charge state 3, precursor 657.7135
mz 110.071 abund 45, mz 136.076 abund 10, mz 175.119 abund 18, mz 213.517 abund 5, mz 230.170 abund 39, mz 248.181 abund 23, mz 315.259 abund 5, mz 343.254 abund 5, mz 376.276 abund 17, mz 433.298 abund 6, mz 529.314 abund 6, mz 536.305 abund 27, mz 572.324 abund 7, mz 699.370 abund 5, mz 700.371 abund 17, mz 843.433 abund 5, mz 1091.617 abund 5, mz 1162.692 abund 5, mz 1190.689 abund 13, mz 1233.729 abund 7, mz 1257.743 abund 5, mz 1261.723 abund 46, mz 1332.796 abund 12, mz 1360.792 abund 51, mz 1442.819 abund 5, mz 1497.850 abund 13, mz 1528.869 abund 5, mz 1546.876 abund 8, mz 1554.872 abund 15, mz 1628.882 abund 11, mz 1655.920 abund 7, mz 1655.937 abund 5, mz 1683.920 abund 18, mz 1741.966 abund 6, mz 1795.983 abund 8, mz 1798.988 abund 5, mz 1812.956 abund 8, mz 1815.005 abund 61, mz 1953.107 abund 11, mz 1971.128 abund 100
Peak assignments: {"y1 +R": 175.119, "y7": 843.433, "y10 +IK(+229.16)E": 1442.819, "y12 +GE": 1628.882, "b1 +(+229.16)-I": 343.254, "b3 +GE": 529.314, "b7": 1257.743, "b10 +TTS": 1546.876, "b11 +H": 1683.920, "b10-H2O": 1528.869, "a1": 315.259, "a11": 1655.937, "prec": 1971.128, "imm. H": 110.071, "tag ion": 230.170}
Call: (+229.16)-IGEIK(+229.16)EETTSHLR (prob. 99%)
Modifications: a TMT 6/10/11-plex tag on the N-terminus and a TMT 6/10/11-plex tag on K5
Formula: C80[13C]8H149N21[15N]2O27
Error: -0.8 ppm
Explained intensity: 42%
Backbone bonds with an ion: 7 of 12

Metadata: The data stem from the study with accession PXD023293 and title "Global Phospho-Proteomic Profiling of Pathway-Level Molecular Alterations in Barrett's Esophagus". Sample: Homo sapiens. Recorded for this sample: material: esophageal biopsy; multiplexed: Barrett's esophagus, paired adjacent normal and non-Barrett's control biopsies. Protease for the digest: trypsin. Data were collected on Q Exactive HF-X. Multiply charged fragments may be listed at their singly charged m/z, since the data were charge-deconvoluted.